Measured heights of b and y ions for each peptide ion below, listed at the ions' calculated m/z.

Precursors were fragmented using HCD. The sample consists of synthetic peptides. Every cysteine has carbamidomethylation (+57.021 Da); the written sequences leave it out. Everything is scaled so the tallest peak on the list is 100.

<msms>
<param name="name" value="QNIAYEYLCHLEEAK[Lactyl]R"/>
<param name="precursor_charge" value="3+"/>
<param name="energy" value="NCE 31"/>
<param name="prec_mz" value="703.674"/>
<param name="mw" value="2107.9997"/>
<masses>175.119 243.109 288.161 356.193 375.235 427.230 446.272 477.754 575.315 590.293 614.311 695.843 817.441 882.399 954.500 967.951 1114.531 1227.615 1390.678</masses>
<heights>79 100 1 43 16 18 17 34 45 23 2 17 84 4 69 19 5 1 4</heights>
<ann>"y1" "b2" "y4++" "b3" "y2" "b4" "y3" "y7++" "y4" "b5" "y9++" "y10++" "y6" "b7" "y7" "b15++" "y8" "y9" "y10"</ann>
</msms>

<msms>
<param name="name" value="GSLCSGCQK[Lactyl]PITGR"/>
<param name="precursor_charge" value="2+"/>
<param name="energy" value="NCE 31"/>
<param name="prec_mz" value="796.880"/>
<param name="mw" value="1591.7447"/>
<masses>145.061 175.119 232.140 258.145 333.188 418.175 446.272 543.325 562.229 722.260 743.441 850.318 871.500 1088.552 1260.571 1448.698</masses>
<heights>2 19 26 9 36 2 3 100 2 1 21 1 16 12 1 1</heights>
<ann>"b2" "y1" "y2" "b3" "y3" "b4" "y4" "y5" "b6" "b7" "y6" "b8" "y7" "y9" "b11" "y12"</ann>
</msms>

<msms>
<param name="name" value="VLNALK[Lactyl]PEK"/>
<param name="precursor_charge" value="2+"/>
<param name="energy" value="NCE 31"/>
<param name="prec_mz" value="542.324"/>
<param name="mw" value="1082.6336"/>
<masses>147.113 213.160 276.155 327.203 373.208 379.226 398.240 511.324 573.324 686.408 711.440 757.445 871.488 937.535</masses>
<heights>31 48 4 14 64 3 3 1 18 14 1 17 100 1</heights>
<ann>"y1" "b2" "y2" "b3" "y3" "y6++" "b4" "b5" "y4" "y5" "b6" "y6" "y7" "b8"</ann>
</msms>

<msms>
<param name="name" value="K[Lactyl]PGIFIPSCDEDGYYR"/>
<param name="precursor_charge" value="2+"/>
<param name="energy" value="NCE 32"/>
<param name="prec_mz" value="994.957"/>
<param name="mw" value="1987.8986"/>
<masses>175.119 298.176 338.182 355.198 468.282 501.246 536.778 558.267 615.350 673.294 728.434 802.337 817.861 894.898 917.364 1634.716</masses>
<heights>100 44 13 70 39 11 8 51 34 2 42 27 6 5 15 10</heights>
<ann>"y1" "b2" "y2" "b3" "b4" "y3" "b9++" "y4" "b5" "y5" "b6" "y6" "y13++" "y15++" "y7" "y13"</ann>
</msms>

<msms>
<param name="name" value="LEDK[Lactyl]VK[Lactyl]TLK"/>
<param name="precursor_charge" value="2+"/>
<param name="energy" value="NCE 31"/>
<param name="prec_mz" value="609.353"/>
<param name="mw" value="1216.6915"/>
<masses>147.113 243.134 260.197 329.176 358.161 361.245 429.234 430.776 536.300 552.811 558.277 561.361 657.345 660.429 857.461 860.545 958.509 975.572 1104.615</masses>
<heights>68 53 36 1 10 34 3 3 1 1 10 42 4 41 1 16 11 100 31</heights>
<ann>"y1" "b2" "y2" "b5++" "b3" "y3" "b6++" "y6++" "b8++" "y8++" "b4" "y4" "b5" "y5" "b6" "y6" "b7" "y7" "y8"</ann>
</msms>

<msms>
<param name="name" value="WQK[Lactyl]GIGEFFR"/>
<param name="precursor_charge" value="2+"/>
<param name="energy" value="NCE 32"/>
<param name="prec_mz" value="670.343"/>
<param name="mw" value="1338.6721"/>
<masses>175.119 315.145 322.187 343.187 436.219 469.256 513.274 515.261 572.283 577.304 598.298 655.320 768.404 825.425 1025.542 1153.600</masses>
<heights>36 25 18 1 1 14 5 12 6 1 5 49 12 80 100 13</heights>
<ann>"y1" "b2" "y2" "b5++" "b7++" "y3" "y8++" "b3" "b4" "y9++" "y4" "y5" "y6" "y7" "y8" "y9"</ann>
</msms>

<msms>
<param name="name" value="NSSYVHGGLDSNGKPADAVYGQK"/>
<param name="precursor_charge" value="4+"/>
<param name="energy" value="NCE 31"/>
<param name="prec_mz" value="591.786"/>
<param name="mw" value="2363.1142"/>
<masses>138.089 147.113 202.082 248.132 275.171 289.114 297.666 332.193 373.167 474.743 495.256 505.239 538.790 567.261 567.301 594.325 605.299 624.323 638.322 665.362 667.839 692.676 721.687 725.352 750.698 780.389 781.894 810.405 838.916 850.387 851.426 907.445 948.479 956.979 1038.511 1117.491 1133.595</masses>
<heights>2 73 37 8 2 1 1 21 1 42 44 4 7 1 2 19 15 11 11 12 27 12 26 6 9 23 1 6 18 11 14 7 100 3 22 1 4</heights>
<ann>"y2++" "y1" "b2" "y4++" "y2" "b3" "y5++" "y3" "b7++" "y9++" "y4" "b15+++" "y10++" "b17+++" "y11++" "y5" "y18+++" "y12++" "y19+++" "y6" "y13++" "y20+++" "y21+++" "y14++" "y22+++" "y7" "y15++" "y16++" "y17++" "b17++" "y8" "y18++" "y9" "y19++" "y20++" "b11" "y11"</ann>
</msms>

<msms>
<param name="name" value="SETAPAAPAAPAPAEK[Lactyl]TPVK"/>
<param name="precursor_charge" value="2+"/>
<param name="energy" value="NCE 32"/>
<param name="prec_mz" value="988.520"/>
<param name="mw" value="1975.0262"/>
<masses>147.113 217.082 318.130 343.234 389.167 444.282 486.219 555.314 557.257 590.832 628.294 644.398 674.877 710.396 725.346 773.440 794.441 796.384 844.477 865.933 867.421 941.530 1012.567 1035.510 1109.620 1180.657 1251.694 1348.747 1419.784 1587.874</masses>
<heights>8 7 5 4 8 3 4 12 4 2 10 9 3 7 4 1 5 4 1 3 7 12 2 1 41 11 1 100 2 9</heights>
<ann>"y1" "b2" "b3" "y3" "b4" "y4" "b5" "y10++" "b6" "y11++" "b7" "y5" "y13++" "y14++" "b8" "y6" "y16++" "b9" "y7" "b18++" "b10" "y8" "y9" "b12" "y10" "y11" "y12" "y13" "y14" "y16"</ann>
</msms>